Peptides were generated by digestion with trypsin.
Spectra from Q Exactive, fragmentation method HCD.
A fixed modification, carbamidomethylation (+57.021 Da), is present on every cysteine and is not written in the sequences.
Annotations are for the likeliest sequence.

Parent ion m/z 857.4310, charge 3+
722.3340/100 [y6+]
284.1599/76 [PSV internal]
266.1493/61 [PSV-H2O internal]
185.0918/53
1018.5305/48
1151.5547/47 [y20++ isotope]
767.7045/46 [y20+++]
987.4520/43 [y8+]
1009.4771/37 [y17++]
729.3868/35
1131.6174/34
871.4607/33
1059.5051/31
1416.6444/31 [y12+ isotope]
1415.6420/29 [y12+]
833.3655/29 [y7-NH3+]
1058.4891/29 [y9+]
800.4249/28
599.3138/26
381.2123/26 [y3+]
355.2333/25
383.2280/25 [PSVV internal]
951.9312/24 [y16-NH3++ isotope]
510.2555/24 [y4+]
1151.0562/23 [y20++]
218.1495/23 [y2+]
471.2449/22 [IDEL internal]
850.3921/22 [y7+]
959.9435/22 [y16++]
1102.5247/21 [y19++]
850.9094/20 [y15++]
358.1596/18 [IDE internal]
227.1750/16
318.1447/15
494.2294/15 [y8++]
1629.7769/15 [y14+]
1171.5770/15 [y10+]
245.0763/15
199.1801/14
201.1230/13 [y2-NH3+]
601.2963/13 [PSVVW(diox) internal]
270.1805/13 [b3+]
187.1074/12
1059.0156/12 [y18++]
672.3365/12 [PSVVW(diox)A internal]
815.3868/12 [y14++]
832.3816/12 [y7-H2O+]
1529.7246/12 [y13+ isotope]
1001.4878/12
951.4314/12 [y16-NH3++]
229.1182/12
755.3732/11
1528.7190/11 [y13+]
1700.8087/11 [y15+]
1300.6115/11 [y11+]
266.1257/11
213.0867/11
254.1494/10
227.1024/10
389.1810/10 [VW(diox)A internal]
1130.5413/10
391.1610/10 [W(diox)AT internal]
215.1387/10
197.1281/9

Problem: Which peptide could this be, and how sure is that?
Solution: VGIPSVVW(diox)ATIDELAHQPDEYAK 90%